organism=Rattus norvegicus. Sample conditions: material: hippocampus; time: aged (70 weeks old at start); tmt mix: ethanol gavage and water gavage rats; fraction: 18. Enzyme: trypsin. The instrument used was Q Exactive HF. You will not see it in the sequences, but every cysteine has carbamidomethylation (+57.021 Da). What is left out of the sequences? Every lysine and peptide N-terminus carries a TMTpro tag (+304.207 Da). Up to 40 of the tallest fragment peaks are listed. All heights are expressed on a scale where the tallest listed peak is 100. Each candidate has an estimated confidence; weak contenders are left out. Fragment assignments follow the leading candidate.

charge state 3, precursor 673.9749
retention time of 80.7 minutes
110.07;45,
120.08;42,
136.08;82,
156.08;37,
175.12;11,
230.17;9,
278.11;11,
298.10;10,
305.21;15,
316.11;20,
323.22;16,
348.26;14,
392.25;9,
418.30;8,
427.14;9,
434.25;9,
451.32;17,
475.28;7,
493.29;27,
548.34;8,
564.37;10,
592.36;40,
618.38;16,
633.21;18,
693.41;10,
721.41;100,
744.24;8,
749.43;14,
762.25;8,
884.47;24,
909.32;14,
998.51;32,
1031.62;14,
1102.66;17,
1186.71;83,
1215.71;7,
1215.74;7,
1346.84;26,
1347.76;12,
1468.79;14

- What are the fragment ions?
  y1 +H	156.08
y2 +C	316.11
y5 +GME	633.21
y6 +E	762.25
y7 +F	909.32
b1 +S	392.25
b2 +T	493.29
b3 +V	592.36
b4 +E	721.41
b5 +Y	884.47
b6 +N	998.51
y2-H2O	298.10
y3-H2O	427.14
y6-H2O	744.24
b2-H2O	475.28
a3	564.37
a4	693.41
YN internal	278.11
immonium H	110.07
immonium F	120.08
immonium Y	136.08
whole tag	305.21

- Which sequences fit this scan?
  STVEYNIFEGMECH
Est. probability: 99%

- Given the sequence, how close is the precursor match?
  The expected m/z is 673.9752, making the error -0.5 ppm.